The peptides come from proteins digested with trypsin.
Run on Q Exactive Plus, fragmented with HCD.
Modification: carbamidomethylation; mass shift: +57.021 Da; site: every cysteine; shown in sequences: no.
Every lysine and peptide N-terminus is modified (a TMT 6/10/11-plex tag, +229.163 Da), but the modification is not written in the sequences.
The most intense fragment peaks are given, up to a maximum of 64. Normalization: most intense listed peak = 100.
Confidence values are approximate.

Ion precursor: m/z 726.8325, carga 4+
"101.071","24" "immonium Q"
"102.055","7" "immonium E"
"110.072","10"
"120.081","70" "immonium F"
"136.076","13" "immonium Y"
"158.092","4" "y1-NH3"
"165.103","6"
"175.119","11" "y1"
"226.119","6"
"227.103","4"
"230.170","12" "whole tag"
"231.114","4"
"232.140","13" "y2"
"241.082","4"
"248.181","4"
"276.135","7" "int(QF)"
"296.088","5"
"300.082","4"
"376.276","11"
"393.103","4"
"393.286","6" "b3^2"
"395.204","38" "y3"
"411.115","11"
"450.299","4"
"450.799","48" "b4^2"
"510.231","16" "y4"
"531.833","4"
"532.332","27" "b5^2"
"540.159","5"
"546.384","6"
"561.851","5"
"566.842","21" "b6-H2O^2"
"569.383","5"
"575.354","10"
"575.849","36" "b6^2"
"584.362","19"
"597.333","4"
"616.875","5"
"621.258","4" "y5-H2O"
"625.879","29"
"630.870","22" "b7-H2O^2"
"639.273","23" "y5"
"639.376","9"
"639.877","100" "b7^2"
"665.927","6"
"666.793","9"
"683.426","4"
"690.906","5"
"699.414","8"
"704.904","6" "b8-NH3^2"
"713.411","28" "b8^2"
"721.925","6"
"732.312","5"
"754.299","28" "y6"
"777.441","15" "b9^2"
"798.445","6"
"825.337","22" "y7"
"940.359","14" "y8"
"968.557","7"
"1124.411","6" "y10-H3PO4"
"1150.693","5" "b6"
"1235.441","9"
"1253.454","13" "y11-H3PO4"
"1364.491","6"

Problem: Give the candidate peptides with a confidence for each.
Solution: KVVDYSQFQES(+79.97)DDADEDYGR
Assignment confidence: 99%
Alternative assignments: none

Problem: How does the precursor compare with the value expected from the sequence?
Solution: The theoretical m/z is 726.8299, which gives an error of +3.6 ppm.

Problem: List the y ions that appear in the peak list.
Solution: y1, y2, y3, y4, y5, y6, y7 and y8.